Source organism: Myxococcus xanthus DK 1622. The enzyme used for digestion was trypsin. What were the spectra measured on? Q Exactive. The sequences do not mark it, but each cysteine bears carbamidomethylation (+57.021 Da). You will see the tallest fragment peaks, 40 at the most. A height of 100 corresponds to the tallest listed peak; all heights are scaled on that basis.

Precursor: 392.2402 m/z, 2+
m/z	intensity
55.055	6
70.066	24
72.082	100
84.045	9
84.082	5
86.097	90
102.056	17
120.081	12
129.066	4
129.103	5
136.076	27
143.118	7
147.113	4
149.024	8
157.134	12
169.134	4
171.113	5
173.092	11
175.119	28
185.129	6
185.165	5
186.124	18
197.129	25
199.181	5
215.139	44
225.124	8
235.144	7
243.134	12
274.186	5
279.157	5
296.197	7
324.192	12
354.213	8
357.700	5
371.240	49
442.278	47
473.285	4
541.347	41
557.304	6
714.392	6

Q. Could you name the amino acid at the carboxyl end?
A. Arginine, R.

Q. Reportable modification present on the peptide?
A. No.

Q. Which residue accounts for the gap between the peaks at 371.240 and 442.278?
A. The spacing comes out at 71.038. That corresponds to alanine (A), residue mass 71.037.

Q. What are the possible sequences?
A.
* ELVAPVR (firm, 99%)

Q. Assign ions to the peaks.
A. 70.066 -> P immonium, 72.082 -> V immonium, 84.045 -> E-H2O immonium, 86.097 -> L/I immonium, 102.056 -> a1, 143.118 -> int(VA-CO), 169.134 -> int(PV-CO), 171.113 -> int(VA), 175.119 -> y1, 197.129 -> int(PV), 215.139 -> a2, 225.124 -> b2-H2O, 243.134 -> b2, 274.186 -> y2, 324.192 -> b3-H2O, 354.213 -> y3-NH3, 371.240 -> y3, 442.278 -> y4, 541.347 -> y5

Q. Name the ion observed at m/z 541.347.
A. m/z 541.347, ion y5, the last 5 residues (VAPVR), charge 1+.